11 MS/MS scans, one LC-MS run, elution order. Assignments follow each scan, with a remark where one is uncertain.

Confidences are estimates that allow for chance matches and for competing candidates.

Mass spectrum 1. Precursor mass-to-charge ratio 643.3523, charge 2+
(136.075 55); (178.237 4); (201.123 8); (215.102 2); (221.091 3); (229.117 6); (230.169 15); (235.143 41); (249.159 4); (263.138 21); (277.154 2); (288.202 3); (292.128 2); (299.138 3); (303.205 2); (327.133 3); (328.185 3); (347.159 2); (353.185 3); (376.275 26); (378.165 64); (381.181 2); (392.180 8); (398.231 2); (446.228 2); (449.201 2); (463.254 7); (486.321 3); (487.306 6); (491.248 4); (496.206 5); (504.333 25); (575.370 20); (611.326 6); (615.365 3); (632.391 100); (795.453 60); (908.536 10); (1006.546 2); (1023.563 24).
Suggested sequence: YVDLYGAQK(tmt)
Assignment confidence: 99%
Monoisotopic mass: 1284.6917 Da | Protein match: enoyl-CoA hydratase (HADHA, A0ABI7XMS2) | Organism: Felis catus | Measured neutral mass: 1284.690 Da
Peak identities:
136.075 → immonium Y
201.123 → internal DL-CO
215.102 → internal VD
221.091 → internal YG
229.117 → internal DL
230.169 → whole tag
235.143 → a2
249.159 → internal LY-CO
263.138 → b2
277.154 → internal LY
292.128 → internal YGA
328.185 → internal VDL
376.275 → y1
378.165 → b3
392.180 → internal DLY
398.231 → y5^2
449.201 → internal DLYG
463.254 → a4
486.321 → y2-H2O
487.306 → y2-NH3
491.248 → b4
504.333 → y2
575.370 → y3
615.365 → y4-NH3
632.391 → y4
795.453 → y5
908.536 → y6
1006.546 → y7-NH3
1023.563 → y7

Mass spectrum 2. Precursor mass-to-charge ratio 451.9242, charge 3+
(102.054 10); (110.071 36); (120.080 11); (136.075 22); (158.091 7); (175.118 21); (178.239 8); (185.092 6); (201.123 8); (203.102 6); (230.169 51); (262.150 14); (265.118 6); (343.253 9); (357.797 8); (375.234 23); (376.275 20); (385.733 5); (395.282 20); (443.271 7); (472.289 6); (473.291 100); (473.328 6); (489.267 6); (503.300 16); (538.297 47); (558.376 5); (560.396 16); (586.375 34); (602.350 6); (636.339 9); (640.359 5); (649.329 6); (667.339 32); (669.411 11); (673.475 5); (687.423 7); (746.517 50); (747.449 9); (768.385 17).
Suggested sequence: K(tmt)DLTEYLSR
Assignment confidence: 95%
Monoisotopic mass: 1352.7503 Da | Protein match: RRM domain-containing protein (HNRNPDL, A0ABI7Z3V7) | Organism: Felis catus | Measured neutral mass: 1352.751 Da
Peak identities:
102.054 → immonium E
136.075 → immonium Y
158.091 → y1-NH3
175.118 → y1
201.123 → internal LS
230.169 → whole tag
262.150 → y2
375.234 → y3
473.291 → b2
538.297 → y4
558.376 → a3
586.375 → b3
649.329 → y5-H2O
667.339 → y5
669.411 → b4-H2O
687.423 → b4
768.385 → y6

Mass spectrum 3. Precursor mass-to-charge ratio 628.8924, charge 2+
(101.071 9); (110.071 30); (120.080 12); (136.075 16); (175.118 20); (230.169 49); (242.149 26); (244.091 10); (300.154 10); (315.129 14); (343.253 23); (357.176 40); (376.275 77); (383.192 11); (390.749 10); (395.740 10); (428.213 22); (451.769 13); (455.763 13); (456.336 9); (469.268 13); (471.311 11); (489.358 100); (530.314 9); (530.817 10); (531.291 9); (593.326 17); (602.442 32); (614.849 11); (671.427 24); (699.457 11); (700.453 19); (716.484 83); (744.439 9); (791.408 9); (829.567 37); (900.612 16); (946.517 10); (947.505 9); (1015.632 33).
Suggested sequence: LQDAINILK(tmt)
Assignment confidence: 99%
Monoisotopic mass: 1255.7703 Da | Protein match: PROP1-like PPR domain-containing protein (LRPPRC, A0ABI7XU63) | Organism: Felis catus | Measured neutral mass: 1255.770 Da
Peak identities:
101.071 → immonium Q
230.169 → whole tag
242.149 → b2
244.091 → internal QD
300.154 → internal DAI
315.129 → internal QDA
357.176 → b3
376.275 → y1
428.213 → b4
489.358 → y2
602.442 → y3
699.457 → y4-NH3
716.484 → y4
829.567 → y5
900.612 → y6
1015.632 → y7

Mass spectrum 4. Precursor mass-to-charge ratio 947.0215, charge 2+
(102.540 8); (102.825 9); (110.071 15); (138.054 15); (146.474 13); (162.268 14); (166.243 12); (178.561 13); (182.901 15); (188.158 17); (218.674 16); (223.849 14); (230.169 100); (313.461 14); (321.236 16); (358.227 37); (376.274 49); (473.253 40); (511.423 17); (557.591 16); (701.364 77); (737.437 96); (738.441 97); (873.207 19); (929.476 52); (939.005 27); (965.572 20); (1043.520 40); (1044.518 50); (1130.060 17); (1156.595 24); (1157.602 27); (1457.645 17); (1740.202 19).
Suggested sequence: (tmt)-QDLDIN(deam)NIPTYK(tmt)
Assignment confidence: 95%
Monoisotopic mass: 1892.0297 Da | Protein match: Calbindin (CALB1, A0ABI7YP69) | Organism: Felis catus | Measured neutral mass: 1892.028 Da
Peak identities:
230.169 → whole tag
358.227 → b1
376.274 → y1
473.253 → b2
701.364 → b4
737.437 → y4
929.476 → b6
1043.520 → b7
1044.518 → b7+i
1156.595 → b8
1157.602 → b8+i

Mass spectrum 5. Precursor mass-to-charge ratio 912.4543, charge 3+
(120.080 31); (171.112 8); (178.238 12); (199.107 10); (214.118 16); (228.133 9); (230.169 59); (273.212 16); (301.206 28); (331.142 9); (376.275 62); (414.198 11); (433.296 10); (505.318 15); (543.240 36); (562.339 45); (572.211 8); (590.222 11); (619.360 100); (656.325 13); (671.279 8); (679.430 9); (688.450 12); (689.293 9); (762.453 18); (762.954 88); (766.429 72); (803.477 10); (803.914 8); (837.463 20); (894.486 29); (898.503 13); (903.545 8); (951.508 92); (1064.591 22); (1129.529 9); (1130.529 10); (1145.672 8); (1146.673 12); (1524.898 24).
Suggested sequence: GSDC(cam)GIVNVNIPTSGAEIGGAFGGEK(tmt)
Assignment confidence: 90%
Monoisotopic mass: 2734.3435 Da | Protein match: aldehyde dehydrogenase (NAD(+)) (ALDH7A1, A0ABI7ZYH5) | Organism: Felis catus | Measured neutral mass: 2734.341 Da
Peak identities:
120.080 → immonium F
171.112 → internal GI
199.107 → internal PT
214.118 → internal VN
228.133 → internal NI
230.169 → whole tag
331.142 → internal C(cam)GI
376.275 → y1
414.198 → internal PTSGA
505.318 → y2
543.240 → internal PTSGAE
562.339 → y3
572.211 → b6-H2O
590.222 → b6
619.360 → y4
671.279 → b7-H2O
689.293 → b7
766.429 → y5
803.914 → y15^2
837.463 → y6
894.486 → y7
951.508 → y8
1064.591 → y9
1129.529 → b11
1130.529 → b11+i

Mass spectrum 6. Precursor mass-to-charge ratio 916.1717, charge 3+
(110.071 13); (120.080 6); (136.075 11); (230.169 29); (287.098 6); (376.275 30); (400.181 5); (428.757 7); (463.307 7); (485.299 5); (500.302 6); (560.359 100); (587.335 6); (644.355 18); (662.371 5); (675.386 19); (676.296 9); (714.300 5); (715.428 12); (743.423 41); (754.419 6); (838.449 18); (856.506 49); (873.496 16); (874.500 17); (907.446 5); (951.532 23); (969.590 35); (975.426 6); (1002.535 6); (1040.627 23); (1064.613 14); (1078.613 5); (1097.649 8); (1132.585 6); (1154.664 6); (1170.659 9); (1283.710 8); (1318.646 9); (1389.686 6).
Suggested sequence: (tmt)-GNVSGVLIAGGEN(deam)GNIILYDPSK(tmt)
Assignment confidence: 75%
Other contenders: (tmt)-GNVSGVLIAGGENGN(deam)IILYDPSK(tmt) 15%
Protein match: Protein transport protein Sec31A (SEC31A, A0ABI7YAX8) | Organism: Felis catus | Measured neutral mass: 2745.493 Da
Peak identities under the best match:
136.075 → immonium Y
230.169 → whole tag
287.098 → internal N(deam)GN
376.275 → y1
400.181 → internal N(deam)GNI
463.307 → y2
500.302 → b3
560.359 → y3
587.335 → b4
644.355 → b5
675.386 → y4
715.428 → a6
743.423 → b6
838.449 → y5
856.506 → b7
951.532 → y6
969.590 → b8
1002.535 → y17^2
1040.627 → b9
1064.613 → y7
1097.649 → b10
1154.664 → b11
1283.710 → b12

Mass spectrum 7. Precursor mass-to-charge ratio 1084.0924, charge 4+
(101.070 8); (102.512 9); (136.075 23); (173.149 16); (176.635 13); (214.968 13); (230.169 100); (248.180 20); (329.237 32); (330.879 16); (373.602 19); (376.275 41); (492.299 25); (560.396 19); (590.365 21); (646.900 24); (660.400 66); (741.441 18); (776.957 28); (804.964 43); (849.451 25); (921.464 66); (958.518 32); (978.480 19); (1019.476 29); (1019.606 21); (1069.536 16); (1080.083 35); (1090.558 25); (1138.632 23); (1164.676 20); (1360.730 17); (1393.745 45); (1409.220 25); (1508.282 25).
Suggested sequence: (tmt)-VYVEELK(tmt)PTPEGDLEILLQK(tmt)WEN(deam)GEC(cam)AQK(tmt)
Assignment confidence: 85%
Monoisotopic mass: 4332.3375 Da | Protein match: Beta-lactoglobulin (LGB, P02754) | Organism: Bos taurus | Measured neutral mass: 4332.340 Da
Peak identities:
101.070 → immonium Q
136.075 → immonium Y
230.169 → whole tag
329.237 → b1
376.275 → y1
492.299 → b2
660.400 → b7^2
849.451 → b5
921.464 → y6
958.518 → b13^2
1080.083 → y14-NH3^2

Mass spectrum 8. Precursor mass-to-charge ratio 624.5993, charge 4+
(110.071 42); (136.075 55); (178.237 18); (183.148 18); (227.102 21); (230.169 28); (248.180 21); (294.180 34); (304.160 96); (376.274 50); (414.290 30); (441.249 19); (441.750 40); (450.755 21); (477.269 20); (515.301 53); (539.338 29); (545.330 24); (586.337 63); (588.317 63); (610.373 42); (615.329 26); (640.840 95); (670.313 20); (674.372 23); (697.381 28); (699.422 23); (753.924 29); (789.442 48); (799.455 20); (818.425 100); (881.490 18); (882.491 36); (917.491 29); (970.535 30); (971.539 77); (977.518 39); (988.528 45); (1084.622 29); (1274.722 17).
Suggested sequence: (tmt)-AIMESGVAILPLLMRPPGDER picked at isotope +1
Assignment confidence: 99%
Monoisotopic mass: 2493.3650 Da | Measured neutral mass: 2494.368 Da (M+1 peak)
Peak identities:
230.169 → whole tag
304.160 → y2
414.290 → b2
545.330 → b3
640.840 → y11^2
670.313 → y6
674.372 → b4
697.381 → y12^2
753.924 → y13^2
789.442 → y14^2
818.425 → b6
917.491 → b7
988.528 → b8

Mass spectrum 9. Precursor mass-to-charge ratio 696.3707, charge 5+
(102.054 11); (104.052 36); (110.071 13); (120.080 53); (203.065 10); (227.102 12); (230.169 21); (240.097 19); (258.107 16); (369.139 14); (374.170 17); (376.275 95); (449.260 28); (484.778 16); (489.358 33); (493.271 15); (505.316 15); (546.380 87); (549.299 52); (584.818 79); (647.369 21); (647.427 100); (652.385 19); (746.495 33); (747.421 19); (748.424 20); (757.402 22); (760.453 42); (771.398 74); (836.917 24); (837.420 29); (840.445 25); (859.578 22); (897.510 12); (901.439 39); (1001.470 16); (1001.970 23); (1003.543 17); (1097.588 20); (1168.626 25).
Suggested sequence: (tmt)-QFAAIHAEAPEFMEMSVEQEILVTGIK(tmt) picked at isotope +1
Assignment confidence: 98%
Monoisotopic mass: 3475.8137 Da | Measured neutral mass: 3476.817 Da (M+1 peak)
Peak identities:
102.054 → immonium E
104.052 → immonium M
110.071 → immonium H
120.080 → immonium F
227.102 → internal PE
230.169 → whole tag
240.097 → internal EQ-H2O
258.107 → internal EQ
374.170 → internal PEF
376.275 → y1
449.260 → b6^2
484.778 → b7^2
489.358 → y2
546.380 → y3
549.299 → b8^2
584.818 → b9^2
647.369 → b4
647.427 → y4
746.495 → y5
760.453 → b5
771.398 → b12^2
836.917 → b13^2
837.420 → b13^2+i
859.578 → y6
897.510 → b6
901.439 → b14^2
1001.470 → b16-H2O^2
1001.970 → b16-NH3^2
1097.588 → b8
1168.626 → b9

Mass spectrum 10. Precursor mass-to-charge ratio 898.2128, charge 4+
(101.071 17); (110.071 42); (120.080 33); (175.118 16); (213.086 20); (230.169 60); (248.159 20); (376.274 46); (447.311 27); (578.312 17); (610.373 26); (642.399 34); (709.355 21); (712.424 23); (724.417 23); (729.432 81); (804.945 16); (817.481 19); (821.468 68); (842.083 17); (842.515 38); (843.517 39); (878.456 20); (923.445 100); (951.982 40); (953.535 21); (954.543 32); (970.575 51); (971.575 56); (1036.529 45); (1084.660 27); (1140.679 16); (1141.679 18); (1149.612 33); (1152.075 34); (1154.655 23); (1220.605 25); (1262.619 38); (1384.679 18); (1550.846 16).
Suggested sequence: (tmt)-AYNMVDIIHSVVDEREFFEIMPNYAK(tmt) picked at isotope +1
Assignment confidence: 99%
Monoisotopic mass: 3587.8198 Da | Protein match: Propionyl-CoA carboxylase beta chain, mitochondrial (PCCB, A0ABI7ZH36) | Organism: Felis catus | Measured neutral mass: 3588.822 Da (M+1 peak)
Peak identities:
110.071 → immonium H
120.080 → immonium F
230.169 → whole tag
376.274 → y1
447.311 → y2
578.312 → b3
610.373 → y3
709.355 → b4
724.417 → y4
821.468 → y5
842.083 → b19^3
878.456 → y12-H2O^2
923.445 → b6
951.982 → y13^2
1036.529 → b7
1149.612 → b8
1152.075 → y17^2
1220.605 → y18^2
1262.619 → b19^2
1384.679 → b21^2

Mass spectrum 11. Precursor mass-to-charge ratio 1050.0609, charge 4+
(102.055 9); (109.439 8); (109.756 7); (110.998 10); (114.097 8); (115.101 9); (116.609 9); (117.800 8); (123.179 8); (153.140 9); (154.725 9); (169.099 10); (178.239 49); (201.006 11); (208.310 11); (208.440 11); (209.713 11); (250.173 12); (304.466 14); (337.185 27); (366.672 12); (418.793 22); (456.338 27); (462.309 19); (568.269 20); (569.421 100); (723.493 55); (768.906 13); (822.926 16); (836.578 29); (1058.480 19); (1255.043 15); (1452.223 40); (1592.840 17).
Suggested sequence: (tmt)-ILIPGISEAVAPVTEEELALYDK(tmt)IDFDLDEYTR picked at isotope +1
Assignment confidence: 60%
Measured neutral mass: 4196.214 Da (M+1 peak)
Peak identities:
102.055 → immonium E
169.099 → internal AP
456.338 → b2
568.269 → y4
569.421 → b3
723.493 → b5
836.578 → b6
1058.480 → y8
1452.223 → y22^2

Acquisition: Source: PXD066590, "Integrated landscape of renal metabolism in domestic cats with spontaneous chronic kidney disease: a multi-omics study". Organism of origin: Felis catus. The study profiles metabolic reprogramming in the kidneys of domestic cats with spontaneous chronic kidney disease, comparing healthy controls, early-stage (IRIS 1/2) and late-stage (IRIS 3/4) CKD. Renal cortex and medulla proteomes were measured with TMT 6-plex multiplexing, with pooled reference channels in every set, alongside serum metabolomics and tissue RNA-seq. Experimental condition: material: kidney cortex. The peptides result from digestion with trypsin. Mass spectrometer used: Orbitrap Fusion Lumos.